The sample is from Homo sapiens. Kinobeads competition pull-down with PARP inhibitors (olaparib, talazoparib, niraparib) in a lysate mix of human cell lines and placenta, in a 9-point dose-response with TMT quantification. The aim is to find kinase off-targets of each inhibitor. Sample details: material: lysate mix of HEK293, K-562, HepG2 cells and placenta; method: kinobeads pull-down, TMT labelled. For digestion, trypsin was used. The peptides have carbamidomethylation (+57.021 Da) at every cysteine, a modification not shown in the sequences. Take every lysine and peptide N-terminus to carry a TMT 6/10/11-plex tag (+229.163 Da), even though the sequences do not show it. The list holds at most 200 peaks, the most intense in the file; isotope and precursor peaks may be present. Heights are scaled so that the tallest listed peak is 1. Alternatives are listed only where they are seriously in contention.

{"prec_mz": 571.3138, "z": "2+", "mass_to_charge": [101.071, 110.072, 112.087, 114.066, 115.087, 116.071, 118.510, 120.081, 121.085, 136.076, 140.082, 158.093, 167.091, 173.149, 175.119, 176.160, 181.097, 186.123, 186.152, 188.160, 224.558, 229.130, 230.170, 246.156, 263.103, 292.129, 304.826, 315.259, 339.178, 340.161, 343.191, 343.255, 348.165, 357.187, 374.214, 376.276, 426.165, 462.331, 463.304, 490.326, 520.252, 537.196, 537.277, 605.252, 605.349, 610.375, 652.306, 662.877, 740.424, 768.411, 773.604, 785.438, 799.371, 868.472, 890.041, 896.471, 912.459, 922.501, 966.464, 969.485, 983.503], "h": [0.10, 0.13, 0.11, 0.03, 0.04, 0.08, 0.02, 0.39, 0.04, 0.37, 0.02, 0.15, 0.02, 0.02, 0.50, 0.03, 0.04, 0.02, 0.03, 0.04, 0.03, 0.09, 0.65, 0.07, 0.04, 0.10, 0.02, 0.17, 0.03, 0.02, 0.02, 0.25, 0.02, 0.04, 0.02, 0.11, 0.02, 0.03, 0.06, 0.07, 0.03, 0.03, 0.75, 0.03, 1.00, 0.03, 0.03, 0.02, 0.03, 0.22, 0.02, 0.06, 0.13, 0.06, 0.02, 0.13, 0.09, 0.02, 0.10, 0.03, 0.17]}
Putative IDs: {"LFDYQAR": 0.99}
Modified residues: only the fixed ones
Chemical formula: C50[13C]4H81N12[15N]O14
Precursor error: -0.0 ppm
Intensity explained: 79%
Bonds covered: 6 of 6
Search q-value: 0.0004
Source protein: Tyrosine-protein kinase FRK (FRK, P42685)
Protein positions: 50-56
Observed mass: 1140.613 Da
Annotation:
* 101.071 = immonium Q
* 112.087 = immonium R-17
* 120.081 = immonium F
* 121.085 = immonium F isotope
* 136.076 = immonium Y
* 158.093 = y1-17
* 175.119 = y1
* 229.130 = y2-17
* 230.170 = tag ion
* 246.156 = y2
* 263.103 = int(FD)
* 292.129 = int(YQ)
* 315.259 = a1
* 343.255 = b1
* 357.187 = y3-17
* 374.214 = y3
* 426.165 = int(FDY)
* 462.331 = a2
* 490.326 = b2
* 520.252 = y4-17
* 537.277 = y4
* 605.349 = b3
* 652.306 = y5
* 768.411 = b4
* 799.371 = y6
* 868.472 = a5
* 896.471 = b5